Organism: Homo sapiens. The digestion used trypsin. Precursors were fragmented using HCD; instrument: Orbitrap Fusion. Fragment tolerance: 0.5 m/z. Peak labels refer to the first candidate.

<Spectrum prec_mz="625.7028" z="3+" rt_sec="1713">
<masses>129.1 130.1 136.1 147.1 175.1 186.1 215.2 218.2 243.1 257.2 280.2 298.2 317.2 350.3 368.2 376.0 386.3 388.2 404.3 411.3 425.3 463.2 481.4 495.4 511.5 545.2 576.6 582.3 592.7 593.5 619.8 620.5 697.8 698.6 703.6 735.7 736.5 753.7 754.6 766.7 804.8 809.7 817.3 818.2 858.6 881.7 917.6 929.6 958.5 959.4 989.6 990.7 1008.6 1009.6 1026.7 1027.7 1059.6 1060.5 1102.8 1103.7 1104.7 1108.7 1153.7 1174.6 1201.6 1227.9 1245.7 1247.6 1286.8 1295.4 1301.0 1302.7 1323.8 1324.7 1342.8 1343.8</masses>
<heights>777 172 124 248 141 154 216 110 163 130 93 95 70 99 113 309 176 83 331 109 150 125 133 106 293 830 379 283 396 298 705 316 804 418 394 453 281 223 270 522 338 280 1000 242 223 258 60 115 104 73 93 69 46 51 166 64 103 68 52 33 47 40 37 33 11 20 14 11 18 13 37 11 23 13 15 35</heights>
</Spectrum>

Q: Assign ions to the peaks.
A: 147.1 is y1, 317.2 is y3, 386.3 is y8 2+, 858.6 is y9, 929.6 is y10, 1026.7 is y11, 697.8 is y14 2+, 766.7 is y15 2+, 511.5 is y15 3+, 817.3 is y16 2+, 545.2 is y16 3+, 881.7 is y17 2+, 243.1 is b2, 481.4 is b4, 425.3 is b7 2+, 1104.7 is b10, 129.1 is y1-H2O, 186.1 is y2-H2O, 1008.6 is y11-H2O, 1009.6 is y11-NH3, 1108.7 is y12-NH3, 463.2 is b4-H2O, 215.2 is a2, 376.0 is b6 2+ or y12 3+, 619.8 is precursor-H2O 3+, 1027.7 is y11 13C

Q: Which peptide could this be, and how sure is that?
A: LETHIRVPASAAGRVIGK (0.99)

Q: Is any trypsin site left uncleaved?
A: missed=2; after R6 and R14.

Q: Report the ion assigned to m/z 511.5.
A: The peak at m/z 511.5 is the ion y15 3+, which here means the last 15 residues (HIRVPASAAGRVIGK), charge 3+.

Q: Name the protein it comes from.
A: Insulin-like growth factor 2 mRNA-binding protein 1 (IGF2BP1, Q9NZI8), residues 488 to 505.